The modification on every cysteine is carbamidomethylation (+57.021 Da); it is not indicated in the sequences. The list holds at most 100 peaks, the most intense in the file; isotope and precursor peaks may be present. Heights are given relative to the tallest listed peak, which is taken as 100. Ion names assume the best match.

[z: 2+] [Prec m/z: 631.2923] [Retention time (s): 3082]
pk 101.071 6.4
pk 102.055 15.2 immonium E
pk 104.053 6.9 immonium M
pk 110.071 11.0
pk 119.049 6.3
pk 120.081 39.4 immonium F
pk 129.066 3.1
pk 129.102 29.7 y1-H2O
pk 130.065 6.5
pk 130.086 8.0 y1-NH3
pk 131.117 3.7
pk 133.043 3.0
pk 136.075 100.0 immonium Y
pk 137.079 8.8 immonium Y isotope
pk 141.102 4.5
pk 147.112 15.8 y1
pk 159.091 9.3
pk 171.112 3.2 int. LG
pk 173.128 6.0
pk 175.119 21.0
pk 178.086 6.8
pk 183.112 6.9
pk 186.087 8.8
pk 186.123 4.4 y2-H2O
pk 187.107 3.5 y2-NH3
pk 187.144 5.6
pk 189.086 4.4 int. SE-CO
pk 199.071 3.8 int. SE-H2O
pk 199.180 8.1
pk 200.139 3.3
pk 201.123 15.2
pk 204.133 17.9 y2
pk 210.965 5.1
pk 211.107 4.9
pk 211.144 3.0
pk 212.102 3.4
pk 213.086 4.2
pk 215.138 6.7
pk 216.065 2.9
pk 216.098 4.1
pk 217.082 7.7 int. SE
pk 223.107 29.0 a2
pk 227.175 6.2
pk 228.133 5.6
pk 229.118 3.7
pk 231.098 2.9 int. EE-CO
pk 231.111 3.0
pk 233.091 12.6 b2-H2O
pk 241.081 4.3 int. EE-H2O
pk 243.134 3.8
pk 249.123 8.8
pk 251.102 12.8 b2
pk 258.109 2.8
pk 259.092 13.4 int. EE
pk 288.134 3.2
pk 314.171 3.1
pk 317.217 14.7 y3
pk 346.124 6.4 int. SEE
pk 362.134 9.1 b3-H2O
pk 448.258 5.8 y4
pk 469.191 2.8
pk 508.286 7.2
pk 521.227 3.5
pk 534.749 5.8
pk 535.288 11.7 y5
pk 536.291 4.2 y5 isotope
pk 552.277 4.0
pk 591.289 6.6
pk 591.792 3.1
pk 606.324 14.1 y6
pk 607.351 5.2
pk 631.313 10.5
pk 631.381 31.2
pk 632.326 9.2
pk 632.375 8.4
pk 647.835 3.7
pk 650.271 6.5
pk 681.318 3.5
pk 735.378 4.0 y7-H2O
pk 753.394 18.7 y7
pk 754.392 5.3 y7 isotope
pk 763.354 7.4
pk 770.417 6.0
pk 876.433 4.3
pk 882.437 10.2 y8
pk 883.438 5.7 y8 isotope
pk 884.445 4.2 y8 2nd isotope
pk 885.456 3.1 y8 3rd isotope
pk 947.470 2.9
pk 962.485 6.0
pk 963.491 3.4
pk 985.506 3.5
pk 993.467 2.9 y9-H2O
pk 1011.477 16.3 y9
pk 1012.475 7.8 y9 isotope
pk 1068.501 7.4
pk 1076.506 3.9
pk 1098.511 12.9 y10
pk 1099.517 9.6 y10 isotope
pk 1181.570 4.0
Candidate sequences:
1) YSEEFASMLGK [near certain, 99%]
Bonds covered: 10 of 10; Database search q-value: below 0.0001; Measured neutral mass: 1260.570 Da; Order not fixed by the main ion series: none

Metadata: The sample was sourced from Actinia fragacea. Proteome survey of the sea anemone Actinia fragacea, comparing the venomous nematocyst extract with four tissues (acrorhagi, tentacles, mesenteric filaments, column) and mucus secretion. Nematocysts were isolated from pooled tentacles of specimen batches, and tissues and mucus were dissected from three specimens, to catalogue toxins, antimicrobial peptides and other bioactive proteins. Conditions of this sample: material: nematocysts; extract: SDT buffer protein extract, trypsin digest. Proteolytic enzyme: trypsin. Run on Q Exactive HF.